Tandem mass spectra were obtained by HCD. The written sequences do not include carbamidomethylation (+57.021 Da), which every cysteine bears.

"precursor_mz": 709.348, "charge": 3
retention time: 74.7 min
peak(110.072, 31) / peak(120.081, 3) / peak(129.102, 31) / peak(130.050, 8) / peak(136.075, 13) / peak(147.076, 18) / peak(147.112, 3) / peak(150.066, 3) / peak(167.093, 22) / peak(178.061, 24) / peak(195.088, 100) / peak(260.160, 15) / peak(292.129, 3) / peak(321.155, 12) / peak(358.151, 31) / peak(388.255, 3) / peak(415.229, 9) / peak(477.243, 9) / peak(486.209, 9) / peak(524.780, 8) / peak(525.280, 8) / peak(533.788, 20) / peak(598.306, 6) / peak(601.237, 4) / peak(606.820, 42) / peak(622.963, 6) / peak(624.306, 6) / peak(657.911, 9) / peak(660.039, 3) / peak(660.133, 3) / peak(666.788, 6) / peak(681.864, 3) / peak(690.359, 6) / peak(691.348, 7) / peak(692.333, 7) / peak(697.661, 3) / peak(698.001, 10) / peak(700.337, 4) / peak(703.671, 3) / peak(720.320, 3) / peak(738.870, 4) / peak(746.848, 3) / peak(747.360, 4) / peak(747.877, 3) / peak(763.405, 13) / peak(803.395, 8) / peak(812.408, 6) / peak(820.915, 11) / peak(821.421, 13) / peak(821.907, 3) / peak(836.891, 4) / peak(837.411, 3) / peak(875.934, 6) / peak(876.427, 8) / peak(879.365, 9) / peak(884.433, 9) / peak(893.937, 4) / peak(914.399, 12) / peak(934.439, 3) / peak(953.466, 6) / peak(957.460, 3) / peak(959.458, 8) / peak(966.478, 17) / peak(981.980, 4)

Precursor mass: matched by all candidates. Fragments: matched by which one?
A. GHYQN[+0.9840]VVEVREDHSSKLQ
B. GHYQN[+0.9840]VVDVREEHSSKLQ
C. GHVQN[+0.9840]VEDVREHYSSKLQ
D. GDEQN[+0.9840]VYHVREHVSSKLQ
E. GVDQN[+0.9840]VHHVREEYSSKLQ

B
Matched b and y fragment ions: 10 for A, 13 for B, 5 for C, 3 for D and 3 for E.

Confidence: 0.99
What each peak is:
110.07	imm(H)
130.05	y1-17
136.08	imm(Y)
147.08	y1
167.09	a2
195.09	b2
260.16	y2
292.13	int(YQ)
358.15	b3
388.26	y3
486.21	b4
598.31	y10-17(2+)
601.24	b5
606.82	y10(2+)
703.67	precursor-17(3+)
763.41	y13(2+)
812.41	y14-17(2+)
820.92	y14(2+)
821.42	y14(2+) iso1
875.93	y15-18(2+)
876.43	y15-17(2+)
914.40	b8
957.46	y8
966.48	y16(2+)